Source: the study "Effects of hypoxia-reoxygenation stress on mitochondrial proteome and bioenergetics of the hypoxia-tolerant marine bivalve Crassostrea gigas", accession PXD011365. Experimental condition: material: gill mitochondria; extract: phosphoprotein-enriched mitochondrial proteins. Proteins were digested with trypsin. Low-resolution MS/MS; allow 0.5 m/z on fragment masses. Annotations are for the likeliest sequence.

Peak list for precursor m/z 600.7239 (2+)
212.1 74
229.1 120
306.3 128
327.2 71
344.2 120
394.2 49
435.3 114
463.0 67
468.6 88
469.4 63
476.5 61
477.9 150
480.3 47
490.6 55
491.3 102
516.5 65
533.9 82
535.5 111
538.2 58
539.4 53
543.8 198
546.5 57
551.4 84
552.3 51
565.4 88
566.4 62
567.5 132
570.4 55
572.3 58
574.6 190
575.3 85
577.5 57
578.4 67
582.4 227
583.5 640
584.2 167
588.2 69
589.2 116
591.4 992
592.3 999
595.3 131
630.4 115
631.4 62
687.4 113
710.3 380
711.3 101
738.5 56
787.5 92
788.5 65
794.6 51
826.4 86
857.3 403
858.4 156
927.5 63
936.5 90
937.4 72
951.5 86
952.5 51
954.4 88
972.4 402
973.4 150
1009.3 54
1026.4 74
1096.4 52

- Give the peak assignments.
  306.3: y2 +MR, 435.3: y3 +E, 595.3: y4 +C(+57.02), 710.3: y5 +D, 857.3: y6 +F, 972.4: y7 +D, 543.8: y8 2+ +N, 229.1: b2 +NN, 344.2: b3 +D, 491.3: b4 +F, 1026.4: b8, 954.4: y7-H2O, 477.9: y7-H2O 2+, 212.1: b2-NH3, 327.2: b3-NH3, 588.2: b5-H2O, 589.2: b5-NH3, 1009.3: b8-NH3, 591.4: prec-H2O 2+, 711.3: y5 iso1, 858.4: y6 iso1, 973.4: y7 iso1

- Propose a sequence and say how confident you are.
  NNDFDC(+57.02)EMR
Confidence: 99%